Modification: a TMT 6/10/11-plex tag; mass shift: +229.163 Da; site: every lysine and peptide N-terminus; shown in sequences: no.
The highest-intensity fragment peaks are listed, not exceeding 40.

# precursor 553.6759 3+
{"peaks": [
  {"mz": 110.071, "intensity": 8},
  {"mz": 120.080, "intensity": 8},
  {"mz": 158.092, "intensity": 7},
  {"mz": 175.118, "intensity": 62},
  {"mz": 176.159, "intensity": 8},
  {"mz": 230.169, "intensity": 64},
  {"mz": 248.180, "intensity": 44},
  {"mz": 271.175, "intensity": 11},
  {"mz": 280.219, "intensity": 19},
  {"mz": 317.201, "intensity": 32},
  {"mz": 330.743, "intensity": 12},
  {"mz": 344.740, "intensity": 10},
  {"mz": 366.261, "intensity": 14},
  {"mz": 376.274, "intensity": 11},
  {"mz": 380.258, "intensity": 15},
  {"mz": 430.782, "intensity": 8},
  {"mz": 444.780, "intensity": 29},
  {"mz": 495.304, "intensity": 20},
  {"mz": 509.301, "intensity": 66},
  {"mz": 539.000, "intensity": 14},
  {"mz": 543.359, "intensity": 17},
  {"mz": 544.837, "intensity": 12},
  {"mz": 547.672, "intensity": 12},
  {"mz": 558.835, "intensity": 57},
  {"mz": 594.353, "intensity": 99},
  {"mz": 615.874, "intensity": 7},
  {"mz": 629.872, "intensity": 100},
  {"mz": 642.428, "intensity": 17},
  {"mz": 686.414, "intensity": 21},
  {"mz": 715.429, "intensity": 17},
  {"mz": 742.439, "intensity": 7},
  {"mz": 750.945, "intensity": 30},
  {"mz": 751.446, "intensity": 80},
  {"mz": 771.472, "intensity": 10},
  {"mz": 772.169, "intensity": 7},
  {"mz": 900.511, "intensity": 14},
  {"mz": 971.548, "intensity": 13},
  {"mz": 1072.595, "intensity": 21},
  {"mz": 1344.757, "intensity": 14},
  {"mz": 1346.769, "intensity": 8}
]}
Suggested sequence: KTAEEVAALIR
Confidence: high
Competing matches: none
PTMs: only the fixed ones; Molecular formula: C68[13C]8H133N17[15N]2O21; Monoisotopic mass: 1658.0133 Da; Mass error: -4.4 ppm; Matched intensity: 63%; Protein: Pre-mRNA-processing-splicing factor 8 (PRPF8, Q6P2Q9); Taxon: Homo sapiens; Specificity: one end was not made by the enzyme
Fragment annotation: 158.092 y1-NH3+, 175.118 y1+, 230.169 intact tag, 271.175 y2-NH3+, 344.740 b2++, 380.258 b3++, 444.780 b4++, 509.301 b5++, 543.359 y5+, 547.672 parent-H2O+++, 558.835 b6++, 594.353 b7++, 629.872 b8++, 642.428 y6+, 686.414 b9++, 771.472 y7+, 900.511 y8+, 971.548 y9+, 1072.595 y10+

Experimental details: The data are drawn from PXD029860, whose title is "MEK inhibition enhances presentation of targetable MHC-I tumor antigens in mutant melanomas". The sample analysed here came from Homo sapiens. Experimental condition: strain: SK-MEL-28; material: melanoma cells. Protease used: trypsin. Setup: Orbitrap Exploris 480, HCD.